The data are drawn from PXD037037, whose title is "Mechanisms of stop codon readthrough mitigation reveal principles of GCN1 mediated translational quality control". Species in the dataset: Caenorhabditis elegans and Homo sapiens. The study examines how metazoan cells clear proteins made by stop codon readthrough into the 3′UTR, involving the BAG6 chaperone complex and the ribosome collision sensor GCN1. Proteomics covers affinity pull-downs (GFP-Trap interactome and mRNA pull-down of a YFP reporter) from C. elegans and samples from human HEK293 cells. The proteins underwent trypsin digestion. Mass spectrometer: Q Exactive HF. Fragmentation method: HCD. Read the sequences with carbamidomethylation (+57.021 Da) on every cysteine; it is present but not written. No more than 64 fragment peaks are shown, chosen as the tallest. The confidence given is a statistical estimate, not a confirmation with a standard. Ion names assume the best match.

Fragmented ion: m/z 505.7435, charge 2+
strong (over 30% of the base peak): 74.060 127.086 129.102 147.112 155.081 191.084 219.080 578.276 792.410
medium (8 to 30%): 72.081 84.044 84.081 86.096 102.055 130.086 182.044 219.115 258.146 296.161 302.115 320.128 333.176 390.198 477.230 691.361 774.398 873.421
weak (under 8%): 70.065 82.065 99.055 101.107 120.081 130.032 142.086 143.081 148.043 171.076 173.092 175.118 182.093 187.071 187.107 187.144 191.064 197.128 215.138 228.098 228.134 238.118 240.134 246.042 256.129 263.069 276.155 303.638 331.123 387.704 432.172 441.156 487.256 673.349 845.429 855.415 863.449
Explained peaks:
ion	m/z
y1	147.112
y2	276.155
y3	333.176
y4	390.198
y5	477.230
y6	578.276
y7	691.361
y8	792.410
y9	863.449
b2	219.080
b3	320.128
y1-H2O	129.102
y1-NH3	130.086
y2-H2O	258.146
y7-H2O	673.349
y8-H2O	774.398
y8-H2O²⁺	387.704
y9-H2O	845.429
b2-CH4SO	155.081
b3-CH4SO	256.129
b3-H2O	302.115
a2	191.084
int(AT)	173.092
int(GE)	187.071
int(TL-CO)	187.144
int(TL-H2O)	197.128
int(TL)	215.138
int(SGGE)	331.123
immonium T	74.060
immonium E-H2O	84.044
immonium K-NH3	84.081
immonium L/I	86.096
immonium K	101.107
immonium E	102.055
Rank 1: M(+15.99)ATLTSGGEK
ID confidence: near certain, 99%
Next best: nothing close
Modifications: oxidation on M1
Calculated mass: 1009.4750 Da
Precursor error: -2.5 ppm
Intensity explained: 78%
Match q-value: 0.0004
From protein: G patch domain-containing protein 4 (GPATCH4, Q5T3I0)
Protein's organism: Homo sapiens
Measured neutral mass: 1009.472 Da